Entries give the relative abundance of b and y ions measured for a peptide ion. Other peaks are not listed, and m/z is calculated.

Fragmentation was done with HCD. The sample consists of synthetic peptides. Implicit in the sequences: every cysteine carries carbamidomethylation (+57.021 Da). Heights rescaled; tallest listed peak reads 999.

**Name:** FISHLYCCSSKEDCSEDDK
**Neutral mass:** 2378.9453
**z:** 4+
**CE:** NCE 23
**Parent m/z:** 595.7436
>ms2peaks
147.113: 21 = y1
261.160: 98 = b2
262.140: 101 = y2
377.167: 7 = y3
381.203: 26 = b6^2+
433.838: 5 = y11^3+
461.218: 59 = b7^2+
485.251: 8 = b4
487.182: 35 = y12^3+
506.209: 33 = y4
540.525: 77 = y13^3+
541.233: 23 = b8^2+
563.222: 10 = y9^2+
584.749: 20 = b9^2+
593.241: 63 = y5
594.880: 30 = y14^3+
598.335: 29 = b5
606.738: 78 = y10^2+
632.575: 22 = y15^3+
650.254: 222 = y11^2+
678.261: 31 = y16^3+
707.272: 999 = y17^3+
730.269: 272 = y12^2+
744.966: 235 = y18^3+
745.287: 233 = b18^3+
753.272: 11 = y6
756.834: 8 = b12^2+
761.398: 51 = b6
810.285: 139 = y13^2+
814.348: 19 = b13^2+
868.299: 8 = y7
891.816: 39 = y14^2+
894.363: 11 = b14^2+
921.429: 30 = b7
937.879: 10 = b15^2+
948.358: 52 = y15^2+
997.341: 9 = y8

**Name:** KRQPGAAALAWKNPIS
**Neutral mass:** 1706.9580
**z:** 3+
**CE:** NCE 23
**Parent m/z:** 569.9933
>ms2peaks
106.050: 257 = y1
219.134: 75 = y2
316.187: 171 = y3
319.690: 66 = b6^2+
355.209: 193 = b7^2+
390.727: 511 = b8^2+
408.224: 83 = y7^2+
430.230: 80 = y4
447.269: 999 = b9^2+
464.766: 39 = y8^2+
482.788: 801 = b10^2+
558.325: 162 = y5
575.828: 278 = b11^2+
638.373: 53 = b6
639.875: 181 = b12^2+
696.897: 671 = b13^2+
709.410: 41 = b7
744.404: 460 = y6
745.423: 215 = b14^2+
780.448: 192 = b8
801.965: 246 = b15^2+
815.441: 388 = y7
893.532: 53 = b9
928.525: 104 = y8
964.569: 51 = b10

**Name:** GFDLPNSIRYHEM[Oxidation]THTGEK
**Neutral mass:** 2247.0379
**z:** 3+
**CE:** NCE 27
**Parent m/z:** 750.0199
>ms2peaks
147.113: 38 = y1
205.097: 78 = b2
320.124: 412 = b3
433.208: 39 = b4
434.225: 34 = y4
571.283: 43 = y5
802.878: 33 = y13^2+
859.899: 59 = y14^2+
908.426: 999 = y15^2+
964.968: 144 = y16^2+
1022.481: 156 = y17^2+

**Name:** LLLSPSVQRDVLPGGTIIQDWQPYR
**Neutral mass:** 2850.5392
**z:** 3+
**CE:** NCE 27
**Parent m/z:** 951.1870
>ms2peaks
175.119: 78 = y1
227.175: 741 = b2
338.182: 20 = y2
340.259: 201 = b3
427.292: 199 = b4
435.235: 593 = y3
496.733: 23 = y7^2+
524.344: 9 = b5
553.275: 35 = y8^2+
555.319: 71 = b10^2+
563.294: 172 = y4
604.854: 171 = b11^2+
661.396: 52 = b12^2+
709.922: 17 = b13^2+
749.373: 377 = y5
765.889: 999 = y13^2+
817.467: 101 = b16^2+
822.431: 92 = y14^2+
864.400: 297 = y6
874.009: 28 = b17^2+
930.551: 37 = b18^2+
992.458: 518 = y7
994.581: 17 = b19^2+
994.604: 17 = b9
1007.529: 25 = y17^2+
1071.558: 41 = y18^2+
1105.542: 565 = y8
1109.631: 43 = b10
1121.092: 23 = y19^2+
1145.134: 17 = b21^2+
1164.608: 42 = y20^2+
1208.700: 238 = b11
1209.163: 14 = b22^2+
1213.135: 891 = y21^2+
1218.627: 138 = y9
1256.651: 479 = y22^2+
1313.193: 414 = y23^2+
1319.674: 56 = y10
1321.784: 996 = b12
1369.735: 26 = y24^2+
1376.696: 47 = y11
1433.717: 88 = y12
1475.858: 22 = b14
1530.770: 478 = y13
1633.927: 21 = b16
1643.854: 22 = y14
1747.011: 34 = b17
1857.949: 8 = y16
1860.095: 13 = b18

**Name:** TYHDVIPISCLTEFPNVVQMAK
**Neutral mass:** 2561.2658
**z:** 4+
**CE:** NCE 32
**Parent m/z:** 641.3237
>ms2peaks
147.113: 208 = y1
218.150: 166 = y2
259.106: 28 = b4^2+
288.662: 26 = y5^2+
308.640: 33 = b5^2+
349.190: 200 = y3
402.177: 145 = b3
413.708: 194 = b7^2+
443.744: 420 = y8^2+
477.249: 318 = y4
517.204: 465 = b4
517.279: 44 = y9^2+
576.317: 523 = y5
616.273: 999 = b5
632.324: 63 = y11^2+
675.386: 163 = y6
729.357: 722 = b6
765.369: 30 = b13^2+
789.429: 200 = y7
826.409: 49 = b7
838.903: 51 = b14^2+
886.482: 471 = y8
917.466: 31 = y16^2+
939.493: 53 = b8
1026.526: 33 = b9
1033.550: 134 = y9
1186.556: 29 = b10

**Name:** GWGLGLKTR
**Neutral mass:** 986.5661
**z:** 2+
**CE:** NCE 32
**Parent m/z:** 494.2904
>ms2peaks
175.119: 72 = y1
244.108: 302 = b2
259.176: 5 = y4^2+
276.167: 52 = y2
287.687: 67 = y5^2+
301.130: 283 = b3
344.229: 112 = y6^2+
372.740: 337 = y7^2+
404.262: 106 = y3
414.214: 14 = b4
465.780: 86 = y8^2+
471.235: 10 = b5
517.346: 79 = y4
574.367: 636 = y5
584.319: 8 = b6
687.451: 161 = y6
744.473: 999 = y7
813.462: 5 = b8

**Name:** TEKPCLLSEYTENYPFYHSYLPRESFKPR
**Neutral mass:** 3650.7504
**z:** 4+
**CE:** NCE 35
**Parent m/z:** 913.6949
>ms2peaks
175.119: 121 = y1
231.098: 133 = b2
255.141: 54 = y6^3+
272.172: 71 = y2
465.242: 28 = b8^2+
508.785: 32 = y8^2+
560.627: 54 = y13^3+
634.367: 53 = y5
642.000: 160 = y15^3+
646.859: 35 = y10^2+
690.375: 122 = y11^2+
729.360: 95 = b6
758.905: 207 = y12^2+
840.436: 211 = y13^2+
842.444: 96 = b7
913.970: 476 = y14^2+
929.476: 46 = b8
962.497: 999 = y15^2+
1044.029: 125 = y16^2+
1058.519: 88 = b9
1101.050: 106 = y17^2+
1165.571: 74 = y18^2+
1216.095: 91 = y19^2+
1221.582: 36 = b10
1297.627: 56 = y20^2+
1405.664: 55 = y22^2+